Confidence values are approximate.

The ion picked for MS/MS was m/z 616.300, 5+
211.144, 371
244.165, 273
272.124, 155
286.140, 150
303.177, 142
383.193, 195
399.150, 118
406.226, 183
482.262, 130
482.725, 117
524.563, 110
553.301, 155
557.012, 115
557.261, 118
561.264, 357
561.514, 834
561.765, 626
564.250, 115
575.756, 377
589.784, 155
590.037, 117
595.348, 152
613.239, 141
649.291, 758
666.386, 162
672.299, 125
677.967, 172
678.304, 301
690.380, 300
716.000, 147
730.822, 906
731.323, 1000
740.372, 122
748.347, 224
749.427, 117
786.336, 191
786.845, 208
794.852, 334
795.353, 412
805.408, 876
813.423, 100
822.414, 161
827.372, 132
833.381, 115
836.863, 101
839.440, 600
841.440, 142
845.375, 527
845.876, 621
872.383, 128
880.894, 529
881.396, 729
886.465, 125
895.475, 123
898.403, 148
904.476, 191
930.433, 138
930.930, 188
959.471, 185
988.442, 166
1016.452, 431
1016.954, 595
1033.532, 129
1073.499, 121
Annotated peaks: y4 (613.239), y6 (827.372), y7 (898.403), b14 2+ (813.423), b16 2+ (959.471), b21 3+ (822.414)
ID: RLDHYEKPELSLGSYEYVATLDYC[+57.0215]R
Certainty: toss-up
Observed mass: 3076.464 Da

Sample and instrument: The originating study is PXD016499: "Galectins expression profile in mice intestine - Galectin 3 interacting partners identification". Species sampled: Mus musculus. Digestion of the proteins employed trypsin. Frag. method: HCD.